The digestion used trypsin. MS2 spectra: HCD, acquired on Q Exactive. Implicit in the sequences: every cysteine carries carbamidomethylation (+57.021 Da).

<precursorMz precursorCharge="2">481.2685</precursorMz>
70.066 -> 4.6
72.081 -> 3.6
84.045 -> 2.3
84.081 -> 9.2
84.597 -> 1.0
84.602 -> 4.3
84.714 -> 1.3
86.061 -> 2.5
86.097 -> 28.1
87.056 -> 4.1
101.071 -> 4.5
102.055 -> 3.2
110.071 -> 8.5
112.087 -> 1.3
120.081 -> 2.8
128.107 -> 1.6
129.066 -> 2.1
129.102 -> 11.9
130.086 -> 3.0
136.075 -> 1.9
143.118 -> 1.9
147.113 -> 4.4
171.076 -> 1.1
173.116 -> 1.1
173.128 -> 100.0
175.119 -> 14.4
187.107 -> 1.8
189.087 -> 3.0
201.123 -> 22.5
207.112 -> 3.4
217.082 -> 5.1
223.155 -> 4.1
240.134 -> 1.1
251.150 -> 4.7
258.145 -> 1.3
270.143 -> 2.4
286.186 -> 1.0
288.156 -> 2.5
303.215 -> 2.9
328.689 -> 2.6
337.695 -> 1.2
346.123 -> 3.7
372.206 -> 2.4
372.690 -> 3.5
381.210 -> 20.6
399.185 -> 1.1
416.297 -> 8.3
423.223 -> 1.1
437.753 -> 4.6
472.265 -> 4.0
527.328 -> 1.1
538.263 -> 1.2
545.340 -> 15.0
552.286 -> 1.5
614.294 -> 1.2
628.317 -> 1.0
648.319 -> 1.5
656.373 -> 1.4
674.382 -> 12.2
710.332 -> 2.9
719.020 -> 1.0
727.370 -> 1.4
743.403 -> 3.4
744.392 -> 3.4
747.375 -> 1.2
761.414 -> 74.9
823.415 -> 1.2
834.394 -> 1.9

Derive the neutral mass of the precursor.
960.522 Da, the result of (m/z minus 1.00728) times 2.

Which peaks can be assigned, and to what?
a2: 173.128
y6: 761.414
immonium L/I: 86.097
b2: 201.123
y6^2+: 381.210
y4: 545.340
y1: 175.119
y5: 674.382
immonium K-NH3: 84.081
y3: 416.297
internal SE: 217.082
y7^2+: 437.753
parent-H2O^2+: 472.265
internal SEE: 346.123
y6-H2O: 743.403
y6-NH3: 744.392
immonium E: 102.055
internal SE-CO: 189.087
y2: 303.215
y5-H2O^2+: 328.689
b3: 288.156
y6-H2O^2+: 372.206
b3-H2O: 270.143
immonium E-H2O: 84.045
y5-H2O: 656.373
immonium R-NH3: 112.087
y5^2+: 337.695
y4-H2O: 527.328
b4-H2O: 399.185
y2-NH3: 286.186

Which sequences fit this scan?
1) SLSEEIKR (0.99)
Another precursor seems to contribute: HLTGEFEK [z=2] - y1 147.113, b2 251.150, y3 423.223, b5 538.263, y6 710.332, y7 823.415